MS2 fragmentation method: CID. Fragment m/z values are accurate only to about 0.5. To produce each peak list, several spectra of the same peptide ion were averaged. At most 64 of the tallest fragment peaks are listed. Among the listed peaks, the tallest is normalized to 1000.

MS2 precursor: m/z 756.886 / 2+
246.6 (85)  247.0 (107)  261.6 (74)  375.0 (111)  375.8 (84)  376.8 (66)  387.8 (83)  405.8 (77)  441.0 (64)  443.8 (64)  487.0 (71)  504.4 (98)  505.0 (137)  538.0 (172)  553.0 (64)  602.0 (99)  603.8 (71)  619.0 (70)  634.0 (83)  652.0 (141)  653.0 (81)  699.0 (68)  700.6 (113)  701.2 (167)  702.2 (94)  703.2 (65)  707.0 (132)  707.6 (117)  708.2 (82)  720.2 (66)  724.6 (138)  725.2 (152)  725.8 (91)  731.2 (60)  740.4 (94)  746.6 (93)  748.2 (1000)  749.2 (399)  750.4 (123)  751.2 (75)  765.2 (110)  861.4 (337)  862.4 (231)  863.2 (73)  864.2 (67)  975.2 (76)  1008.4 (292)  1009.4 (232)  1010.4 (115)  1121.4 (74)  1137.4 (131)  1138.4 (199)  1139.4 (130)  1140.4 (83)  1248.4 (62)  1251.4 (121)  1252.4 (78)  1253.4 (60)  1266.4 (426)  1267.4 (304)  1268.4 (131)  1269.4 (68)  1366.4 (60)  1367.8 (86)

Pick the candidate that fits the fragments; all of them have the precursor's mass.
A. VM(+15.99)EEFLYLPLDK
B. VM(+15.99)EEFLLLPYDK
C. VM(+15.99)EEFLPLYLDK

The answer is C, VM(+15.99)EEFLPLYLDK. Ion types: b and y; matched: 16 for A, 15 for B and 18 for C.

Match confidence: near certain
Labelled peaks: 375.0 y3; 538.0 y4; 748.2 y6; 861.4 y7; 1008.4 y8; 1137.4 y9; 1266.4 y10; 707.6 y11++; 247.0 b2; 505.0 b4; 652.0 b5; 765.2 b6; 975.2 b8; 1138.4 b9; 1251.4 b10; 1366.4 b11; 731.2 y6-NH3; 1248.4 y10-H2O; 487.0 b4-H2O; 634.0 b5-H2O; 749.2 y6 isotope; 862.4 y7 isotope; 1009.4 y8 isotope; 1139.4 b9 isotope; 1252.4 b10 isotope; 1267.4 y10 isotope